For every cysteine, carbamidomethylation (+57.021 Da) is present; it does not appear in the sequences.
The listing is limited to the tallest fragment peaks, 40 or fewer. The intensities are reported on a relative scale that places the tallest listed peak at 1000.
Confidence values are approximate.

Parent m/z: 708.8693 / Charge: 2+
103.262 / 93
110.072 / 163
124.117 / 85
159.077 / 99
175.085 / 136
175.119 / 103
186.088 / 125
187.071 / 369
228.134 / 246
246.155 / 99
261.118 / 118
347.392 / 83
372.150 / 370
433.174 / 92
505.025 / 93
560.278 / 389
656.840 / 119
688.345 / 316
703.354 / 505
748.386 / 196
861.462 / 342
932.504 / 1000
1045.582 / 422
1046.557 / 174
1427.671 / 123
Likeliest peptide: DAGQIALVDGDSKK
Certainty: fairly confident
Matched intensity: 50%
Backbone bonds with an ion: 5 of 13
Protein match: Nitrite reductase (nirS, P24474)
Species: Pseudomonas aeruginosa
Neutral mass: 1415.724 Da
Peak annotations:
mz,ion
159.077,a2
186.088,internal-GQ
187.071,b2
372.150,b4
748.386,y7
861.462,y8
932.504,y9
1045.582,y10

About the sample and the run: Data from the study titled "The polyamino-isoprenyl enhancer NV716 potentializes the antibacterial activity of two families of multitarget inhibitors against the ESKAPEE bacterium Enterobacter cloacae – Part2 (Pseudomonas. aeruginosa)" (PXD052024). Organism of origin: Pseudomonas aeruginosa BWHPSA046. Experimental condition: strain: PAO1; material: total cell lysate; extract: streptavidin enrichment of desthiobiotin-clicked proteins. Proteins were digested with trypsin. Acquisition instrument: Q Exactive Plus. Fragments with a clear isotope pattern were recalculated as singly charged ions.